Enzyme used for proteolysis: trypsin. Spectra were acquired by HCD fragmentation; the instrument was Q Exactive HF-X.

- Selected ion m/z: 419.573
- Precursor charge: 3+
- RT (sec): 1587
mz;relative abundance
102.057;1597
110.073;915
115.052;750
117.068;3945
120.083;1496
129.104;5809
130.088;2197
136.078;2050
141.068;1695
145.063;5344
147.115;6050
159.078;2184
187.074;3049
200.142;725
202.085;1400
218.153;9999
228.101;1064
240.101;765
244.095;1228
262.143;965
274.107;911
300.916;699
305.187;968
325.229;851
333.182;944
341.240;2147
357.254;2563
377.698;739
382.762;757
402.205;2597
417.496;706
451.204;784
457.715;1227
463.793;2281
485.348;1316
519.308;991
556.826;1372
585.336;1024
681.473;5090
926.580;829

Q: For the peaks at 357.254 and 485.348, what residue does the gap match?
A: gap=128.094; residue=lysine (K); residue mass=128.095

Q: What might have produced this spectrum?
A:
- SGGEGSTPVKPIK, 99%

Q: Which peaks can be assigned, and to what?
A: 102.06: imm(E) | 115.05: internal-GG | 117.07: a2 | 129.10: y1-18 | 130.09: y1-17 | 145.06: b2 | 147.12: y1 | 159.08: internal-GE-28 | 187.07: internal-GE | 202.09: b3 | 244.10: internal-GGE | 274.11: internal-EGS | 325.23: internal-PVK | 341.24: y6^2+ | 357.25: y3 | 382.76: y7-18^2+ | 463.79: y9^2+ | 485.35: y4 | 519.31: y10-18^2+ | 556.83: y11^2+ | 585.34: y12^2+ | 681.47: y6 | 926.58: y9

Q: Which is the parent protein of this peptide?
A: Peptidyl-prolyl cis-trans isomerase (KIJ07_08535, A0ABS7V4V5, Leuconostoc gelidum), residues 240 to 252; it is shared, with other genes numbering 3.

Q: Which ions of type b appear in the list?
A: b2 and b3.

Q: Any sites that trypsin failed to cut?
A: Missed sites: 0.